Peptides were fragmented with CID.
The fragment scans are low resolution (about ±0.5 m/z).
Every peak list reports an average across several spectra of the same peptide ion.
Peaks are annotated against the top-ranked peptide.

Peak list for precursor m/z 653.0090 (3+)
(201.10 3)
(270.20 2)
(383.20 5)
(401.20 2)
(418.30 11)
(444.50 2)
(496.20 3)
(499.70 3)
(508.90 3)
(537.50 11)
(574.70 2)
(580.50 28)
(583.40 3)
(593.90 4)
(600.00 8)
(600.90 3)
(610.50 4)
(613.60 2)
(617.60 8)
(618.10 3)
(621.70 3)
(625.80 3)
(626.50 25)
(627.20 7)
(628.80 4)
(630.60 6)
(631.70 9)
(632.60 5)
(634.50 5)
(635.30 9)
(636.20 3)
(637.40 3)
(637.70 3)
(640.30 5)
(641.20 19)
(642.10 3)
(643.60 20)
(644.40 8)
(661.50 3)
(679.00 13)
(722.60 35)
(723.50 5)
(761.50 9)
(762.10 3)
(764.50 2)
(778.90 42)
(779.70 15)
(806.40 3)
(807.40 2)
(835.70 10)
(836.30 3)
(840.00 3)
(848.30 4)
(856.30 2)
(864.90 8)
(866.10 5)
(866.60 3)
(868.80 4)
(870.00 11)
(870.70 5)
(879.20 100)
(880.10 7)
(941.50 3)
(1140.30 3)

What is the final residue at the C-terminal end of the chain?
Lysine (K)

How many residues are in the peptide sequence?
A total of 19 residues.

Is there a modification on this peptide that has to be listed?
None.

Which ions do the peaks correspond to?
201.10 b2; 270.20 b3-H2O; 383.20 b4-H2O; 418.30 y4; 508.90 y9++; 537.50 y10++; 580.50 y17-H2O+++; 583.40 b6-H2O; 593.90 y11++; 643.60 y12++; 679.00 y13++; 722.60 y14++; 761.50 b15-H2O++; 778.90 y15++; 835.70 y16++; 870.00 y17-H2O++; 879.20 y17++; 941.50 b10

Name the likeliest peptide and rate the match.
AESIISAVLGEEKPDPSSK (very high, 99%)

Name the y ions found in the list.
y4, y9, y10, y11, y12, y13, y14, y15, y16 and y17.